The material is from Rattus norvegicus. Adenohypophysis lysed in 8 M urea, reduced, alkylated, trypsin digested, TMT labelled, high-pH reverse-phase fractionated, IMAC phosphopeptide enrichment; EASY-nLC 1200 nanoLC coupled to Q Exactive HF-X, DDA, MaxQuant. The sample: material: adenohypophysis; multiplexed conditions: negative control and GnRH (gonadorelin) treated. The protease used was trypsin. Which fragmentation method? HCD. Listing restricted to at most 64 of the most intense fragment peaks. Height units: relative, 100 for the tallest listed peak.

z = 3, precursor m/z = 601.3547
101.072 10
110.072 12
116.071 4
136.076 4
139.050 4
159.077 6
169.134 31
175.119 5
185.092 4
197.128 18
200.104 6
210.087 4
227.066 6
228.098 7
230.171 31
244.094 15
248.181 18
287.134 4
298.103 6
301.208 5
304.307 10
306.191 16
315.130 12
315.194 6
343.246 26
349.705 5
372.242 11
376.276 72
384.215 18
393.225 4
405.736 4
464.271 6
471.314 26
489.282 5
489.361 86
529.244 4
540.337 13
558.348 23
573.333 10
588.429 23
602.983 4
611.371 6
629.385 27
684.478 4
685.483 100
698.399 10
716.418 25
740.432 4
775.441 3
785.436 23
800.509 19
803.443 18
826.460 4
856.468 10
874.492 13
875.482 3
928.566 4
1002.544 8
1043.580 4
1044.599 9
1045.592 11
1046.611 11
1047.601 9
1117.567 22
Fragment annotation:
y1 +K(tmt)	376.276
y2 +L	489.361
y3 +V	588.429
y4 +P	685.483
y4 2+	343.246
y5 +D	800.509
y6 +Q	928.566
b1 +(tmt)-A	301.208
b2 +A	372.242
b3 +V	471.314
b4 +S	558.348
b5 +A	629.385
b6 +S	716.418
b7 +S	803.443
b8 +A	874.492
b9 +Q	1002.544
b10 +D	1117.567
b4-H2O	540.337
b5-H2O	611.371
b6-H2O	698.399
b7-H2O	785.436
b8-H2O	856.468
internal SA	159.077
internal PV-CO	169.134
internal PV	197.128
internal AQ	200.104
internal QD	244.094
internal SAQ	287.134
internal AQD	315.130
imm. Q	101.072
cleaved tag	230.171
Sequence: (tmt)-AAVSASSAQDPVLK(tmt) (0.99)
Modified residues: a TMT 6/10/11-plex tag on the N-terminus and a TMT 6/10/11-plex tag on K14
Mass error: +4.0 ppm
Bonds covered: 13 of 13
Protein's organism: Rattus norvegicus
Order not shown by the fragments: none